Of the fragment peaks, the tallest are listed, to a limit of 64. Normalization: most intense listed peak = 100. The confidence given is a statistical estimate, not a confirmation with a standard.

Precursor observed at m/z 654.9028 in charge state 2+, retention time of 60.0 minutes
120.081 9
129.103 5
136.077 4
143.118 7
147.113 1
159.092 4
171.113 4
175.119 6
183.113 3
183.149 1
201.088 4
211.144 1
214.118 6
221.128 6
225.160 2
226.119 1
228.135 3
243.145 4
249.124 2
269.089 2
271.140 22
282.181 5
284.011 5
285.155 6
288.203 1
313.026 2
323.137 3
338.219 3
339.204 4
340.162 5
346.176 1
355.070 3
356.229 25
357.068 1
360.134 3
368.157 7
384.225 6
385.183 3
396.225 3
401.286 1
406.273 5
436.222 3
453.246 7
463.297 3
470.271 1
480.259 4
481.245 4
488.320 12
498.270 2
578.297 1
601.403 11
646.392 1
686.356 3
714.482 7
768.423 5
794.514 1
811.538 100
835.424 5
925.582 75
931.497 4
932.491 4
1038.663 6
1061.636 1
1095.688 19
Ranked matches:
* GGVGINPLLSILR, probability 99%
Mods: none; Precursor mass error: -1.1 ppm; Bonds covered: 10 of 12; Protein match: Oxidoreductase NAD-binding domain-containing protein 1 (OXNAD1, Q96HP4); Residues: 177-189; Measured neutral mass: 1307.791 Da; Order not fixed by the main ion series: G1-V3
Ion assignments:
143.12 → internal-GI-CO
171.11 → internal-GI
175.12 → y1
183.15 → internal-PL-CO
211.14 → internal-PL
214.12 → b3
228.14 → internal-IN
243.15 → a4
271.14 → b4
285.16 → internal-GIN
288.20 → y2
356.23 → a5
384.23 → b5
401.29 → y3
406.27 → y7 2+
463.30 → y8 2+
470.27 → a6
480.26 → b6-H2O
481.25 → b6-NH3
488.32 → y4
498.27 → b6
578.30 → b7-NH3
601.40 → y5
646.39 → precursor-NH3 2+
714.48 → y6
794.51 → y7-NH3
811.54 → y7
925.58 → y8
1038.66 → y9
1095.69 → y10

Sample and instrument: This one is from Homo sapiens. The technique used to fragment the peptides was HCD.